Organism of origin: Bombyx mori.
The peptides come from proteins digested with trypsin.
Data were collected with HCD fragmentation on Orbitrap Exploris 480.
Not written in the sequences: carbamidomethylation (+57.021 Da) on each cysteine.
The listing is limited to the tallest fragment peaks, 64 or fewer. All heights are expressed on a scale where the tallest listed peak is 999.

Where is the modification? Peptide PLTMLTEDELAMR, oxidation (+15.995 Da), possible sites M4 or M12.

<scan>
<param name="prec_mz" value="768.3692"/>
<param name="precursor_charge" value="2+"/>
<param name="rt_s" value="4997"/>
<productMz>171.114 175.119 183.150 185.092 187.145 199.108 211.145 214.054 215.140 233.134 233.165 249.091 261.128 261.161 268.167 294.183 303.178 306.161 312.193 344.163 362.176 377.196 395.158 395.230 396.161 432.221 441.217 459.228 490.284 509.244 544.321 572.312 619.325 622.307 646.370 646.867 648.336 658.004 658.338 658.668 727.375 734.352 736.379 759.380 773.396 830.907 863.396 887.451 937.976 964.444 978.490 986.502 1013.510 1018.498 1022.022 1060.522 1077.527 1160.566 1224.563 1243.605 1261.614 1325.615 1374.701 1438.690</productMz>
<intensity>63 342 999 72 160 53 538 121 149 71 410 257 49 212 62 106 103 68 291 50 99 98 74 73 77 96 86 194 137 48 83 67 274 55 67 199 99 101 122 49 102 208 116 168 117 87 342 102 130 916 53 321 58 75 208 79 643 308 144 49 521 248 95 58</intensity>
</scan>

The evidence from y7 at 863.396, y8 at 964.444 and y9 at 1077.527 fits M4 and not M12. The modification lies on M4, hence PLTM(ox)LTEDELAMR.

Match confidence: 90%
Ion assignments: 175.119 y1, 306.161 y2, 377.196 y3, 490.284 y4, 619.325 y5, 734.352 y6, 863.396 y7, 964.444 y8, 1077.527 y9, 1224.563 y10, 1325.615 y11, 1438.690 y12, 211.145 b2, 312.193 b3, 459.228 b4, 572.312 b5, 1160.566 y10-CH4SO, 1261.614 y11-CH4SO, 1374.701 y12-CH4SO, 294.183 b3-H2O, 395.230 b4-CH4SO, 441.217 b4-H2O, 183.150 a2, 544.321 a5, 736.379 parent-CH4SO++, 187.145 internal LT-CO, 215.140 internal LT, 233.134 internal M(ox)L-CO, 249.091 internal TM(ox), 261.128 internal M(ox)L, 344.163 internal LTM(ox)-H2O, 362.176 internal LTM(ox)